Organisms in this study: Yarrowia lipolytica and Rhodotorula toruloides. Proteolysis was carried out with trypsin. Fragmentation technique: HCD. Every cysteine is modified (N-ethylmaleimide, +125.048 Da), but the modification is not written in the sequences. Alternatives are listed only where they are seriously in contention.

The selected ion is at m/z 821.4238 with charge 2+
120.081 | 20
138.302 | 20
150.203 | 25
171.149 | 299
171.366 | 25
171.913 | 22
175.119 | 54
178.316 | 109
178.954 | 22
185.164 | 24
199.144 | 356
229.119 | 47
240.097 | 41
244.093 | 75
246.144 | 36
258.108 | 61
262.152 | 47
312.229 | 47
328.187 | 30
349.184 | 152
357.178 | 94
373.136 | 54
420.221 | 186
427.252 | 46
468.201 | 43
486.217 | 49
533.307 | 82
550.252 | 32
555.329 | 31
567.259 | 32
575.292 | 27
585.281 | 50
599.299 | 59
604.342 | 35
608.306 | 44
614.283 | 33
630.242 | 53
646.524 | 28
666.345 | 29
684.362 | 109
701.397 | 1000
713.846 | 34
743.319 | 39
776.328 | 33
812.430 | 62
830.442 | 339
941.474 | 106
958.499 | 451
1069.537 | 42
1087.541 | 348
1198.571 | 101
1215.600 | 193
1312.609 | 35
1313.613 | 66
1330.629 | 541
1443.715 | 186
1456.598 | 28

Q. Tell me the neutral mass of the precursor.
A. 1640.833 Da, obtained as 2 × (m/z − 1.00728).

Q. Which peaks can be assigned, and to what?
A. 175.119 (y1 +R) | 262.152 (y2 +S) | 349.184 (y3 +S) | 420.221 (y4 +A) | 533.307 (y5 +L) | 604.342 (y6 +A) | 701.397 (y7 +P) | 830.442 (y8 +E) | 958.499 (y9 +Q) | 1087.541 (y10 +E) | 1215.600 (y11 +Q) | 608.306 (y11^2) | 1330.629 (y12 +D) | 1443.715 (y13 +I) | 199.144 (b2 +VV) | 312.229 (b3 +I) | 427.252 (b4 +D) | 684.362 (b6 +QE) | 1069.537 (y10-H2O) | 1198.571 (y11-NH3) | 599.299 (y11-H2O^2) | 1312.609 (y12-H2O) | 1313.613 (y12-NH3) | 713.846 (y13-NH3^2) | 666.345 (b6-H2O) | 171.149 (a2) | 229.119 (int. ID) | 240.097 (int. QE-H2O) | 244.093 (int. DQ) | 258.108 (int. QE) | 328.187 (int. VID) | 357.178 (int. IDQ) | 373.136 (int. DQE)

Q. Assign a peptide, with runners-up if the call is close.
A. VVIDQEQEPALASSR, very strong, 99%

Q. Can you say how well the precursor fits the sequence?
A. Compared with the calculated m/z (821.4258), the error amounts to -2.4 ppm.

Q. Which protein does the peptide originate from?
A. GDP-mannose transporter (Rt10032_c19g6267, A0A511KPF1, Rhodotorula toruloides), residues 12 to 26 (shared; other genes: 3).

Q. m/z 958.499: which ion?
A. The peak at m/z 958.499 is y9: the last 9 residues (QEPALASSR), charge 1+.

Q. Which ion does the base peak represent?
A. m/z 701.397 = y7; the last 7 residues (PALASSR), charge 1+.